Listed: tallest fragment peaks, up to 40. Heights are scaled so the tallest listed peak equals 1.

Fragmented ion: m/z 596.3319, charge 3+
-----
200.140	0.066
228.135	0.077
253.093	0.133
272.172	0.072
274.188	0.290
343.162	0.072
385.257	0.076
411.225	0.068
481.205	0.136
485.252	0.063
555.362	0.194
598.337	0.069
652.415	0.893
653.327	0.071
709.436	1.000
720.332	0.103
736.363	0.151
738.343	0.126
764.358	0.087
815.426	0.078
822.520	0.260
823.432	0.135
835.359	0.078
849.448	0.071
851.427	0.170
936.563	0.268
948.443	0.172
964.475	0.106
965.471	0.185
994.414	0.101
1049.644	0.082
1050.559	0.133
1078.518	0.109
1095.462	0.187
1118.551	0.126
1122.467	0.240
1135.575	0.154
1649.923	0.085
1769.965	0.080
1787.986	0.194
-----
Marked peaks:
272.172: y2
385.257: y3
555.362: y5
652.415: y6
709.436: y7
822.520: y8
936.563: y9
1049.644: y10
1649.923: y15
253.093: b2
481.205: b4
738.343: b6
851.427: b7
965.471: b8
1135.575: b10
720.332: b6-H2O
948.443: b8-NH3
1118.551: b10-NH3
823.432: a7
200.140: int IN-CO
228.135: int IN
Top hit: HDLDKEINLGPGILPR [very strong]
Error: +0.1 ppm
Share of listed intensity explained: 67%
Cleavages seen: 11 of 15
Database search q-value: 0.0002
From protein: 2-oxoglutarate dehydrogenase, mitochondrial (KGD1, P20967)
Location: 171-186
Observed mass: 1785.974 Da

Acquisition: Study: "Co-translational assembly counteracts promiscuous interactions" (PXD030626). The material is from Saccharomyces cerevisiae. Experimental condition: material: affinity pull-down eluate. The digestion used trypsin. Instrument of acquisition: Orbitrap Fusion Lumos. Processing: isotope clusters collapsed and converted to charge 1; other peaks left as measured.